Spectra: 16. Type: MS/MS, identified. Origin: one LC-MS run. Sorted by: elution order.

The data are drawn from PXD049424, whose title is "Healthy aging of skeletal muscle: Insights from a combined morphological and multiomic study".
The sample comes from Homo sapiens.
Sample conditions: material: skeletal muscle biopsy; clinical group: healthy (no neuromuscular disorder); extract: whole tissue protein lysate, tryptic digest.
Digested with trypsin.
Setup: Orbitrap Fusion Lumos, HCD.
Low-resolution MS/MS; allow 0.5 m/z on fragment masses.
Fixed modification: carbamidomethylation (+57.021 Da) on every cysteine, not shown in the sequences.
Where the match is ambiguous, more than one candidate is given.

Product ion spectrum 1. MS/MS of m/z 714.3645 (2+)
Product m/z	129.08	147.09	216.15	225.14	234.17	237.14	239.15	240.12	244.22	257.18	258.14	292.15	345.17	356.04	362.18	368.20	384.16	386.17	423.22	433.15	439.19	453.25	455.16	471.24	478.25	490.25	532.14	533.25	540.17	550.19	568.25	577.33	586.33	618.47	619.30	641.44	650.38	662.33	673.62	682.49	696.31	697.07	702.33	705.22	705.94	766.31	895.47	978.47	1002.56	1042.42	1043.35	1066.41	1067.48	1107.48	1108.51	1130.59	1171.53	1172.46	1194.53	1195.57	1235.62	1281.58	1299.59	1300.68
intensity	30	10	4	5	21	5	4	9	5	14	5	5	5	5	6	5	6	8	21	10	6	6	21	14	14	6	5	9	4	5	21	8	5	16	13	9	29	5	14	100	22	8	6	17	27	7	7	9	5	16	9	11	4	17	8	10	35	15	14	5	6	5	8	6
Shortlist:
#1 KKEFEM(+15.99)SGLQSK, 99%
Calculated mass: 1426.7126 Da; Precursor mass error: +1.3 ppm; Bonds covered: 10 of 11; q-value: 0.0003; Protein: Myosin-1 (MYH1, P12882); Position in protein: 1086-1097
Labelled peaks: 129.08 y1-H2O, 147.09 y1, 216.15 y2-H2O, 234.17 y2, 239.15 b2-H2O, 240.12 b2-NH3, 257.18 b2, 345.17 y3-NH3, 362.18 y3, 368.20 b3-H2O, 386.17 b3, 439.19 y8-H2O^2, 532.14 y5, 533.25 b4, 577.33 y10-H2O^2, 586.33 y10^2, 619.30 y6, 641.44 b11^2 or y11-H2O^2, 650.38 y11^2, 662.33 b5, 705.22 prec-H2O^2, 766.31 y7, 895.47 y8, 1042.42 y9, 1043.35 y9 iso1, 1066.41 b9, 1067.48 b9 iso1, 1171.53 y10, 1172.46 y10 iso1, 1194.53 b10, 1195.57 b10 iso1, 1299.59 y11, 1300.68 y11 iso1

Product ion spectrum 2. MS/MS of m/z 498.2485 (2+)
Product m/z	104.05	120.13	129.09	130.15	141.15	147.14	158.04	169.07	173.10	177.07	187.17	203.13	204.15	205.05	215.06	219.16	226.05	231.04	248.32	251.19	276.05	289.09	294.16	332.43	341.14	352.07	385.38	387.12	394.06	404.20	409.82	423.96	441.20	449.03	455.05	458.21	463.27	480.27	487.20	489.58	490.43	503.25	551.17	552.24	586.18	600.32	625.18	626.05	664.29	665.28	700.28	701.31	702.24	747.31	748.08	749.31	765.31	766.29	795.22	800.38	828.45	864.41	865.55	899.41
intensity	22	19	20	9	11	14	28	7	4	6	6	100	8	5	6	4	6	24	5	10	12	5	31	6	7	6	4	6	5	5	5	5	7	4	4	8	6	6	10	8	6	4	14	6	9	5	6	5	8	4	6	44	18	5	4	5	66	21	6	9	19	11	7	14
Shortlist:
#1 MVTLM(+15.99)QEK, 99%
Calculated mass: 994.4827 Da; Precursor mass error: -0.3 ppm; Bonds covered: 7 of 7; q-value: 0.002
Labelled peaks: 129.09 y1-H2O, 147.14 y1, 203.13 a2, 231.04 b2, 276.05 y2, 387.12 y3-NH3, 404.20 y3, 551.17 y4, 552.24 y4 iso1, 664.29 y5, 665.28 y5 iso1, 747.31 y6-H2O, 765.31 y6, 766.29 y6 iso1, 864.41 y7, 865.55 y7 iso1

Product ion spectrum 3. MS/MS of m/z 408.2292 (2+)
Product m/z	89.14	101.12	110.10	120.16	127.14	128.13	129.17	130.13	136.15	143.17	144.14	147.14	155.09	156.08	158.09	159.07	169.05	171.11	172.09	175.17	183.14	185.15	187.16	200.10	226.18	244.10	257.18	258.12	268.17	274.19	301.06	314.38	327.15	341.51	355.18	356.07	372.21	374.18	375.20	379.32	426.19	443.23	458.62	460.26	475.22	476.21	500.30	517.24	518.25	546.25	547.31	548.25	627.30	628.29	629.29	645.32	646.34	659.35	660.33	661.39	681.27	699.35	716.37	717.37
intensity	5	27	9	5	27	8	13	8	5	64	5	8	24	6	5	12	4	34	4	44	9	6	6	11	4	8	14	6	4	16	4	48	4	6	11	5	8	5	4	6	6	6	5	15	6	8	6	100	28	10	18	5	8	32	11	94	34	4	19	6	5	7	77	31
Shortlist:
#1 VAQGWVR, 99%
Calculated mass: 814.4450 Da; Precursor mass error: -1.4 ppm; Bonds covered: 6 of 6; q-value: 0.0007; Protein: Myozenin-3 (MYOZ3, Q8TDC0); Position in protein: 237-243
Labelled peaks: 143.17 a2, 158.09 y1-NH3, 159.07 W immonium, 171.11 b2, 175.17 y1, 257.18 y2-NH3, 274.19 y2, 443.23 y3-NH3, 460.26 y3, 500.30 y4-NH3, 517.24 y4, 518.25 y4 iso1, 627.30 y5-H2O, 628.29 y5-NH3, 629.29 y5-NH3 iso1, 645.32 y5, 646.34 y5 iso1, 699.35 y6-NH3, 716.37 y6, 717.37 y6 iso1

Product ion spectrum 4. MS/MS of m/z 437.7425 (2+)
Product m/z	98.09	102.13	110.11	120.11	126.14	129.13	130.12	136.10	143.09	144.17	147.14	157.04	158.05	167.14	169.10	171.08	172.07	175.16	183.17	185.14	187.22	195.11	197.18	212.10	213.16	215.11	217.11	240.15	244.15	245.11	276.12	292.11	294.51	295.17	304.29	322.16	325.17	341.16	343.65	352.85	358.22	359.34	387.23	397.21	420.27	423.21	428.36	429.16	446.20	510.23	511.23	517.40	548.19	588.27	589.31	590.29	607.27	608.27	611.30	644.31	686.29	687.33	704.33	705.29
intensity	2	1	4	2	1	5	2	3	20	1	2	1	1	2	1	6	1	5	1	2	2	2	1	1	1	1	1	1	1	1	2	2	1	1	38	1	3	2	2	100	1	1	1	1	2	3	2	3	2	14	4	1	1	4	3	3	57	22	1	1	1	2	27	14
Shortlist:
#1 AVPPSFTR, 99%
Calculated mass: 873.4709 Da; Precursor mass error: -0.5 ppm; Bonds covered: 5 of 7; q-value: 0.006; Protein: Titin (TTN, Q8WZ42); Position in protein: 6724-6731
Labelled peaks: 120.11 F immonium, 143.09 a2, 171.08 b2, 175.16 y1, 304.29 y5^2, 352.85 y6^2, 423.21 y3, 510.23 y4, 511.23 y4 iso1, 590.29 y5-NH3, 607.27 y5, 608.27 y5 iso1, 687.33 y6-NH3, 704.33 y6, 705.29 y6 iso1

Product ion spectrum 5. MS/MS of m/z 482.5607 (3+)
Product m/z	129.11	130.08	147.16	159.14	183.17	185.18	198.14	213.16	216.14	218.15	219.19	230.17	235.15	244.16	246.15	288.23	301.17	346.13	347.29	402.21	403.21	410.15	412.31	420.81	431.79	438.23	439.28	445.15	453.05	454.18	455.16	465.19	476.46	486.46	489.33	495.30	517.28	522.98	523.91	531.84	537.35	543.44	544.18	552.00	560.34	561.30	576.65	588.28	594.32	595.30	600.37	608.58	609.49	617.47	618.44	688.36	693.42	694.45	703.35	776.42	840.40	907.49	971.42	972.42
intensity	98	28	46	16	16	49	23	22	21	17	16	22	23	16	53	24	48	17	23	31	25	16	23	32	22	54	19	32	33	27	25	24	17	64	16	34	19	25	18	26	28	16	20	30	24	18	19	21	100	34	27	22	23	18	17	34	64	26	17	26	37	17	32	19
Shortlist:
#1 AGTNMMM(+15.99)VGVHGPK, 95%
Calculated mass: 1444.6625 Da; Precursor mass error: -1.5 ppm; Bonds covered: 11 of 13; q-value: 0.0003; Protein: Filamin-C (FLNC, Q14315); Position in protein: 2663-2676
Labelled peaks: 129.11 b2 or y1-H2O, 147.16 y1, 230.17 b3, 244.16 y2, 301.17 y3, 347.29 y7^2, 420.81 y8^2, 438.23 y4, 439.28 y4 iso1, 486.46 y9^2, 537.35 y5, 552.00 y10^2, 594.32 y6, 595.30 y6 iso1, 693.42 y7, 694.45 y7 iso1, 840.40 y8, 971.42 y9, 972.42 y9 iso1

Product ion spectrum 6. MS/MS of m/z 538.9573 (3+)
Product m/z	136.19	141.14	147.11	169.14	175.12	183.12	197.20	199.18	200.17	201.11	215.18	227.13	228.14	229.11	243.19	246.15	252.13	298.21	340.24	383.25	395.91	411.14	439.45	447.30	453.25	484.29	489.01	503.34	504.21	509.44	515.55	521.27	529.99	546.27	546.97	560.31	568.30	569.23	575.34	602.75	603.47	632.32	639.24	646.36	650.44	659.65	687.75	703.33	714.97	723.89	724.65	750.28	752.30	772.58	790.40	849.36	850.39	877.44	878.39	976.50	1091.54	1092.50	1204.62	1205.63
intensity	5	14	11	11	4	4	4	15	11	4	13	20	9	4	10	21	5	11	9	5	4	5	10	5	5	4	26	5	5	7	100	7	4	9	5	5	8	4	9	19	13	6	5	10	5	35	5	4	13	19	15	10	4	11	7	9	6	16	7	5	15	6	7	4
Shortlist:
#1 APEIIDVSSKAEEVK, 99%
Calculated mass: 1613.8512 Da; Precursor mass error: -0.7 ppm; Bonds covered: 12 of 14; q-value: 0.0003; Protein: Titin (TTN, Q8WZ42); Position in protein: 9951-9965
Labelled peaks: 141.14 a2, 147.11 y1, 169.14 b2, 246.15 y2, 298.21 b3, 383.25 a4, 395.91 y7^2, 411.14 b4, 439.45 y8^2, 489.01 y9^2, 515.55 y14^3, 546.27 y10^2, 575.34 y5, 602.75 y11^2, 639.24 b6, 650.44 y12-H2O^2, 659.65 y12^2, 703.33 y6, 714.97 y13-H2O^2, 723.89 y13^2, 772.58 y14^2, 790.40 y7, 877.44 y8, 878.39 y8 iso1, 976.50 y9, 1091.54 y10, 1092.50 y10 iso1, 1204.62 y11, 1205.63 y11 iso1

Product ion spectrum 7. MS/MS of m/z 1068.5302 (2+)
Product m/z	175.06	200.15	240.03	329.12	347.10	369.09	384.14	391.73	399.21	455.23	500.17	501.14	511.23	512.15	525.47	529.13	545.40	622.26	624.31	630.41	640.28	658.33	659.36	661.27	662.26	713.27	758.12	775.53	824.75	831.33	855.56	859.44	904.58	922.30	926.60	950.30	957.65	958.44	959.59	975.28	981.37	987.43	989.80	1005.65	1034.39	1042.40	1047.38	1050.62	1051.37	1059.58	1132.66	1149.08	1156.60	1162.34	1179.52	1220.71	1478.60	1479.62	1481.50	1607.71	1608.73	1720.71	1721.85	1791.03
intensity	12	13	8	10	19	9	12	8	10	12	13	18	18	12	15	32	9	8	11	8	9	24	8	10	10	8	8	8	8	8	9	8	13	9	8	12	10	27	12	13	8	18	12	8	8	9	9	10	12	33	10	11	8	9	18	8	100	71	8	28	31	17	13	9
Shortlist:
#1 GTEKLEPSDKFEISIDGDR, 99%
Calculated mass: 2135.0382 Da; Precursor mass error: +3.6 ppm; Bonds covered: 10 of 18; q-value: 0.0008; Protein: Titin (TTN, Q8WZ42); Position in protein: 9620-9638
Labelled peaks: 175.06 y1, 329.12 y3-H2O, 347.10 y3, 399.21 b4-NH3, 501.14 a5, 511.23 b5-H2O, 529.13 b5, 630.41 a6, 640.28 b6-H2O, 658.33 b6, 659.36 b6 iso1, 775.53 y7, 904.58 y8, 981.37 b18^2, 989.80 y17^2, 1034.39 y9-NH3, 1051.37 y9, 1059.58 prec-H2O^2, 1179.52 y10, 1478.60 y13, 1479.62 y13 iso1, 1607.71 y14, 1608.73 y14 iso1, 1720.71 y15, 1721.85 y15 iso1

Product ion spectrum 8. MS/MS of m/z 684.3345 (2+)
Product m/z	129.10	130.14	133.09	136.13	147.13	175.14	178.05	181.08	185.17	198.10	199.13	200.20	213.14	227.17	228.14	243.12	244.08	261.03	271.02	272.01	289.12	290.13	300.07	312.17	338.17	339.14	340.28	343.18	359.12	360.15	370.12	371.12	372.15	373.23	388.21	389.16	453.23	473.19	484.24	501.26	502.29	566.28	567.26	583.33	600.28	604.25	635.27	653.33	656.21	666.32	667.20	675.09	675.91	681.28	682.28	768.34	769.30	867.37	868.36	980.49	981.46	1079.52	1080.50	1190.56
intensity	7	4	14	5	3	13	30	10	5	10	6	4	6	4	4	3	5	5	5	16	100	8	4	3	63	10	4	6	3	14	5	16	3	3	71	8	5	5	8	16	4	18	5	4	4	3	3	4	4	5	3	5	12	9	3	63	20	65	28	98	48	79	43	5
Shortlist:
#1 CQVLVSDIDYR, 99%
Calculated mass: 1366.6551 Da; Precursor mass error: -0.5 ppm; Bonds covered: 10 of 10; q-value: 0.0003; Protein: Nebulin (NEB, P20929)
Labelled peaks: 133.09 a1, 136.13 Y immonium, 175.14 y1, 261.03 a2, 271.02 b2-H2O, 272.01 b2-NH3, 289.12 b2, 338.17 y2, 360.15 a3, 370.12 b3-H2O, 371.12 b3-NH3, 372.15 b3-NH3 iso1, 388.21 b3, 389.16 b3 iso1, 453.23 y3, 473.19 a4, 484.24 b4-NH3, 501.26 b4, 502.29 b4 iso1, 566.28 y4, 567.26 y4 iso1, 583.33 b5-NH3, 600.28 b5, 604.25 y10^2, 681.28 y5, 682.28 y5 iso1, 768.34 y6, 769.30 y6 iso1, 867.37 y7, 868.36 y7 iso1, 980.49 y8, 981.46 y8 iso1, 1079.52 y9, 1080.50 y9 iso1, 1190.56 y10-NH3

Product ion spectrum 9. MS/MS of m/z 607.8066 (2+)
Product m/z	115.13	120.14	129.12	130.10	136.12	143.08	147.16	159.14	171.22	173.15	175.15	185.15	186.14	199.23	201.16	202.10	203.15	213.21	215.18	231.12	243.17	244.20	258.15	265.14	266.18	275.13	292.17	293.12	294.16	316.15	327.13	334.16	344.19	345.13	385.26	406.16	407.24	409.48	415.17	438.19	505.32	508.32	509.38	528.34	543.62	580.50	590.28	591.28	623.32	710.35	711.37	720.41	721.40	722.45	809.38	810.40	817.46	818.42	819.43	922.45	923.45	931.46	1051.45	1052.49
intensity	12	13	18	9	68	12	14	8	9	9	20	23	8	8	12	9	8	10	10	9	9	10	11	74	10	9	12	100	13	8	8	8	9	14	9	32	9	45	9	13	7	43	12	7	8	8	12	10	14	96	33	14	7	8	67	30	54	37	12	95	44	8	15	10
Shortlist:
#1 YELVSDGLYR, 99%
Calculated mass: 1213.5979 Da; Precursor mass error: +0.6 ppm; Bonds covered: 7 of 9; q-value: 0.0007; Protein: Obscurin (OBSCN, Q5VST9); Position in protein: 2335-2344
Labelled peaks: 175.15 y1, 265.14 a2, 275.13 b2-H2O, 293.12 b2, 406.16 b3, 407.24 b3 iso1, 505.32 b4, 508.32 y4, 509.38 y4 iso1, 623.32 y5, 710.35 y6, 711.37 y6 iso1, 809.38 y7, 810.40 y7 iso1, 922.45 y8, 923.45 y8 iso1, 1051.45 y9, 1052.49 y9 iso1

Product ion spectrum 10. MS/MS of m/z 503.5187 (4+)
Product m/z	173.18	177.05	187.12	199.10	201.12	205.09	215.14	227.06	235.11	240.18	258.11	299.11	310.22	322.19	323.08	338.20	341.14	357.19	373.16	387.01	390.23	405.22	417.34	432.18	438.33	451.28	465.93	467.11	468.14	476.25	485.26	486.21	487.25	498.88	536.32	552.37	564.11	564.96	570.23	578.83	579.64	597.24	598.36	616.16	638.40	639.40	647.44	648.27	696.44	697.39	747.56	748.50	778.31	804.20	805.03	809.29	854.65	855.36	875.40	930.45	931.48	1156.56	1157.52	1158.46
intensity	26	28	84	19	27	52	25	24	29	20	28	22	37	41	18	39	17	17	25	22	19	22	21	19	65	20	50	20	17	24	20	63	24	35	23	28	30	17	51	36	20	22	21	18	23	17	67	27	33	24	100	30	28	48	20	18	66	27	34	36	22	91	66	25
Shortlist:
#1 FGVTITVHPEPHVTWYK, 99%
Calculated mass: 2010.0363 Da; Precursor mass error: +4.6 ppm; Bonds covered: 11 of 16; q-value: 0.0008; Protein: Titin (TTN, Q8WZ42); Position in protein: 32636-32652
Labelled peaks: 177.05 a2, 187.12 b2-H2O, 205.09 b2, 299.11 y4^2, 310.22 y2, 405.22 b4, 417.34 y6^2, 432.18 y10^3, 465.93 y7^2, 536.32 y13^3, 578.83 y9^2, 597.24 y4, 647.44 y10^2, 696.44 y5, 747.56 y12^2, 804.20 y13^2, 854.65 y14^2, 855.36 b8, 930.45 y7, 931.48 y7 iso1, 1156.56 y9, 1157.52 y9 iso1

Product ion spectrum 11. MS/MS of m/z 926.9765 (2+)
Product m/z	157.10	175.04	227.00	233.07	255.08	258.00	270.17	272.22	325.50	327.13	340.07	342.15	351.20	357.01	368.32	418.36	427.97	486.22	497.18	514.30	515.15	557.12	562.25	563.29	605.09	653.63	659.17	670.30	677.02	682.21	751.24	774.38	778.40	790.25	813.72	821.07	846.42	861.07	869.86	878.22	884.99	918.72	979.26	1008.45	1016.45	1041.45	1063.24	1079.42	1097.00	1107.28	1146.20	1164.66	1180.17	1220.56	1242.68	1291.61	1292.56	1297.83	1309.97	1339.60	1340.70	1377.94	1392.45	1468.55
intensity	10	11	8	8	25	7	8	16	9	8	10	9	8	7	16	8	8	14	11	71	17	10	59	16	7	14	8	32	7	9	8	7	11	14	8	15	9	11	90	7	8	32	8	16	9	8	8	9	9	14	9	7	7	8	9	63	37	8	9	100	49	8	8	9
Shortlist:
#1 DRLEPPELILDANMAR, 90%
Calculated mass: 1851.9513 Da; Precursor mass error: -6.9 ppm; Bonds covered: 9 of 15; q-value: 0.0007; Protein: Titin (TTN, Q8WZ42); Position in protein: 18138-18153
Labelled peaks: 157.10 y1-H2O, 175.04 y1, 255.08 b2-NH3, 272.22 b2, 486.22 a4, 497.18 b4-NH3, 514.30 b4, 515.15 b4 iso1, 562.25 y5, 563.29 y5 iso1, 659.17 y6-H2O, 670.30 y12^2, 790.25 y7, 869.86 y15^2, 918.72 prec-NH3^2, 1016.45 y9, 1242.68 y11, 1291.61 b11, 1292.56 b11 iso1, 1339.60 y12, 1340.70 y12 iso1, 1468.55 y13

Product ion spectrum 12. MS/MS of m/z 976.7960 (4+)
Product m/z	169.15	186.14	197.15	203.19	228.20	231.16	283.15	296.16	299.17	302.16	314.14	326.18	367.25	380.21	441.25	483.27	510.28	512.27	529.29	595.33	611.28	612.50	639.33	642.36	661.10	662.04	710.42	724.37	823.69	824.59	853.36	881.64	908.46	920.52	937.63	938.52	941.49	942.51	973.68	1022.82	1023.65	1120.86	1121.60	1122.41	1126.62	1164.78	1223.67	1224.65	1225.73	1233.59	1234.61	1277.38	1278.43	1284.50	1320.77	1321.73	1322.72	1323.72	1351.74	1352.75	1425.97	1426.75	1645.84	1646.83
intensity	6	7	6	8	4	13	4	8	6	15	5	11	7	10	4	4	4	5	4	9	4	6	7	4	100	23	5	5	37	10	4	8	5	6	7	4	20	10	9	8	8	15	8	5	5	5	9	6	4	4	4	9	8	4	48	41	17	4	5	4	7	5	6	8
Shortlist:
#1 VMAINLAGVGKPSLPSEPVVALDPIDPPGKPEVINITR, 90%
Calculated mass: 3903.1543 Da; Precursor mass error: +0.1 ppm; Bonds covered: 14 of 37; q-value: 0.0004; Protein: Titin (TTN, Q8WZ42); Position in protein: 21177-21214
Labelled peaks: 203.19 a2, 231.16 b2, 302.16 b3, 512.27 b5-NH3, 529.29 b5, 612.50 y11^2, 642.36 b6, 661.10 y12^2, 823.69 y15^2, 908.46 b10-H2O, 937.63 y17^2, 941.49 y8, 942.51 y8 iso1, 1022.82 y19^2, 1120.86 y21^2, 1126.62 y10, 1223.67 y11, 1224.65 y11 iso1, 1277.38 y24^2, 1320.77 y12, 1321.73 y12 iso1, 1351.74 b14, 1352.75 b14 iso1, 1425.97 y27^2, 1645.84 y15, 1646.83 b17-H2O

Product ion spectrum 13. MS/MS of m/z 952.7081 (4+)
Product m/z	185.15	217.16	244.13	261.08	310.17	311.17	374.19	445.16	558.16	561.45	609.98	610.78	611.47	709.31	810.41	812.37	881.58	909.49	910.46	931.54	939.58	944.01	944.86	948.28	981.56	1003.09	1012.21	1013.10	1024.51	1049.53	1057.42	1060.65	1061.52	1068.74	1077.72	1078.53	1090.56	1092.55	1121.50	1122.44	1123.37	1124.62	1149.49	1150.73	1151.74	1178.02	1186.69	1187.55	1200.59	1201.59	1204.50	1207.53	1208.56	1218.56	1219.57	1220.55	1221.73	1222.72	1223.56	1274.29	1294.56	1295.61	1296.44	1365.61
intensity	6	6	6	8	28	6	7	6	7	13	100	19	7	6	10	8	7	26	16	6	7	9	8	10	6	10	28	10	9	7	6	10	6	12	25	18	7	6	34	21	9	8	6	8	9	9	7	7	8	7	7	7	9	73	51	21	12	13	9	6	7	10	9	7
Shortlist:
#1 EMLTTQAERFSKEEVDQMFAAFPPDVTGNLDYK, 90%
Calculated mass: 3806.7808 Da; Precursor mass error: +5.9 ppm; Bonds covered: 15 of 32; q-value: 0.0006; Protein: Myosin regulatory light chain 2, ventricular/cardiac muscle isoform (MYL2, P10916); Position in protein: 121-153
Labelled peaks: 261.08 b2, 310.17 y2, 374.19 b3, 558.16 b5-H2O, 561.45 y10^2, 609.98 y11^2, 709.31 y6, 810.41 y7, 909.49 y8, 910.46 y8 iso1, 1003.09 b17-H2O^2, 1012.21 b17^2, 1024.51 y9, 1060.65 b9, 1061.52 b9 iso1, 1068.74 b18-H2O^2, 1077.72 b18^2, 1121.50 y10, 1122.44 y10 iso1, 1178.02 b20-NH3^2 or b20-H2O^2, 1186.69 b20^2, 1200.59 y11-H2O, 1207.53 b10, 1218.56 y11, 1219.57 y11 iso1, 1294.56 b11, 1295.61 b22^2

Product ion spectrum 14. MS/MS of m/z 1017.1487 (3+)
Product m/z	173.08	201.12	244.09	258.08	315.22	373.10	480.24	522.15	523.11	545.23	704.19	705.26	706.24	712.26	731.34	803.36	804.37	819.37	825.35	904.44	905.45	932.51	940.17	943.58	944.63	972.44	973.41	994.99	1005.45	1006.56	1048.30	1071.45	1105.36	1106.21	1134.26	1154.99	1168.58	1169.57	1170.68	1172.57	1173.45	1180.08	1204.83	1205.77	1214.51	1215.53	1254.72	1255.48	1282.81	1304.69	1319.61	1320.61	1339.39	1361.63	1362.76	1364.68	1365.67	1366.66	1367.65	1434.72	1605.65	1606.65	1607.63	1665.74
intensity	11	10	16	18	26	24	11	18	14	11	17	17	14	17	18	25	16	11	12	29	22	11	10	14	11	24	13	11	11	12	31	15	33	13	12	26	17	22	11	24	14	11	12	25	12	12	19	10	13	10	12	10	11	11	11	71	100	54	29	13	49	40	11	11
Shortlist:
#1 NEELDAMMKEASGPINFTVFLTMFGEK, 99%
Calculated mass: 3048.4283 Da; Precursor mass error: -1.3 ppm; Bonds covered: 13 of 26; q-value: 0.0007; Protein: Myosin regulatory light chain 11 (MYL11, Q96A32); Position in protein: 64-90
Labelled peaks: 244.09 b2, 258.08 y2-H2O, 315.22 y3-H2O, 373.10 b3, 480.24 y4, 704.19 b13^2, 712.26 y6, 803.36 b7, 804.37 b7 iso1, 825.35 y7, 972.44 y8, 973.41 y8 iso1, 994.99 y18^2, 1071.45 y9, 1169.57 b21^2, 1172.57 y10, 1282.81 y23^2, 1319.61 y11, 1320.61 y11 iso1, 1339.39 y24^2

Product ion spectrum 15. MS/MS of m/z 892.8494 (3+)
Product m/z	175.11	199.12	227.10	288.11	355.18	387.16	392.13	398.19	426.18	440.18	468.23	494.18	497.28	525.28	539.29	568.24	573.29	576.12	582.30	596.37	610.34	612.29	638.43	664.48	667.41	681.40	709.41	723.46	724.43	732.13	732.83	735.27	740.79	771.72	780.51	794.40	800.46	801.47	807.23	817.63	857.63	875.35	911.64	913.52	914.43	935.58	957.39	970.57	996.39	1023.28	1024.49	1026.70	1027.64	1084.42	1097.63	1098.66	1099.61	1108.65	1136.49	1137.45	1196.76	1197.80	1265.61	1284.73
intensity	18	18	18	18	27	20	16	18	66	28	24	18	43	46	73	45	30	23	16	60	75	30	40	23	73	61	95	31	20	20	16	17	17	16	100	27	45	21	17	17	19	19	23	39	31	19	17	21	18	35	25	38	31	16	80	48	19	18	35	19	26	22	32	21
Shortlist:
#1 IRVENPNSLLEQSVALLNLWVIR, 99%
Calculated mass: 2675.5123 Da; Precursor mass error: +5.3 ppm; Bonds covered: 13 of 22; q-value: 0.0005; Protein: Ankyrin-1 (ANK1, P16157); Position in protein: 1435-1457
Labelled peaks: 175.11 y1, 288.11 y2, 355.18 b6^2, 387.16 y3, 573.29 y4, 612.29 b5, 709.41 b6, 740.79 b13^2, 800.46 y6, 801.47 y6 iso1, 913.52 y7, 996.39 b18^2, 1026.70 y8, 1027.64 y8 iso1, 1097.63 y9, 1098.66 y9 iso1, 1136.49 b10 or b20-H2O^2, 1196.76 y10, 1197.80 y10 iso1, 1265.61 b11

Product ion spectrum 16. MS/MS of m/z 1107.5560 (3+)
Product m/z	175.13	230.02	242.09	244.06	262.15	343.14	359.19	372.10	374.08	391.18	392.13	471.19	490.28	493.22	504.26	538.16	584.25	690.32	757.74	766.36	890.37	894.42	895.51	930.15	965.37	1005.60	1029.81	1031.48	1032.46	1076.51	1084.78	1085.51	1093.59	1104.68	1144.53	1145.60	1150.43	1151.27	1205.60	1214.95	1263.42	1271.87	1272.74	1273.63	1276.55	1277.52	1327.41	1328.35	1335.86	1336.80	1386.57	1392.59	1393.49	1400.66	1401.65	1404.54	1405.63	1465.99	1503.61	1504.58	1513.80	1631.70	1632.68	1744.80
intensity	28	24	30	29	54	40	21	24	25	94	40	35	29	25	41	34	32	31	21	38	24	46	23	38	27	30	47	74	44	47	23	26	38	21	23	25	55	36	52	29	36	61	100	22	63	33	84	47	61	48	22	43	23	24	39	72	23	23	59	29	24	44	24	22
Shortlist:
#1 FNEFIQNELQEASQELQQIHQYIMALR, 99%
Calculated mass: 3319.6296 Da; Precursor mass error: +5.0 ppm; Bonds covered: 20 of 26; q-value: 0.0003; Protein: Apolipoprotein B-100 (APOB, P04114); Position in protein: 4359-4385
Labelled peaks: 175.13 y1, 244.06 b2-H2O, 262.15 b2, 359.19 y3, 374.08 b3-NH3, 391.18 b3, 490.28 y4, 538.16 b4, 757.74 y12^2, 766.36 y6, 894.42 y7, 895.51 y7 iso1, 965.37 y16^2, 1029.81 y17^2, 1031.48 y8, 1032.46 y8 iso1, 1084.78 y18-H2O^2, 1093.59 y18^2, 1144.53 y9, 1145.60 b19^2, 1150.43 y19^2, 1214.95 y20^2, 1271.87 y21^2, 1272.74 y10, 1273.63 y10 iso1, 1335.86 y22^2, 1392.59 b11, 1393.49 b11 iso1, 1400.66 y11, 1465.99 y24^2, 1513.80 y12